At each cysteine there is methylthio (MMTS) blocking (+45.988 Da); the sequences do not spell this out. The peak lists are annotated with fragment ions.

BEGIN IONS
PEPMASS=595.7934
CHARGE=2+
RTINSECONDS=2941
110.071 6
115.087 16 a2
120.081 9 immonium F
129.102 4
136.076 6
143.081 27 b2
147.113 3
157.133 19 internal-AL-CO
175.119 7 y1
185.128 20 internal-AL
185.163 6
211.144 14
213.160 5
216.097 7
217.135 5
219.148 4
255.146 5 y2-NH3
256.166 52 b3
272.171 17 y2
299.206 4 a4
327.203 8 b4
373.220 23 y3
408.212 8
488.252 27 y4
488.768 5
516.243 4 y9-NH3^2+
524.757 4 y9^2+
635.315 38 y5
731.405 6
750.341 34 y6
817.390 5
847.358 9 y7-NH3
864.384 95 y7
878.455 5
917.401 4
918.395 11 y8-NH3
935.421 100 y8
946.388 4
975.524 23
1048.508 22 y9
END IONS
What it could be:
1) AALANDFDTPR: confident, 99%
Mods: none; Chemical formula: C51H79N15O18; Monoisotopic mass: 1189.5728 Da; Matched intensity: 82%; Bond coverage: 9 of 10; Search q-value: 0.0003; Neutral mass: 1189.572 Da

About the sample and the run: The specimen is from Rattus norvegicus. Conditions of this sample: strain: BXH6 recombinant inbred; material: liver; genotype: Tuft1 nonsense mutant. The protease used was trypsin. Fragmentation by HCD; spectra measured on Orbitrap Exploris 480.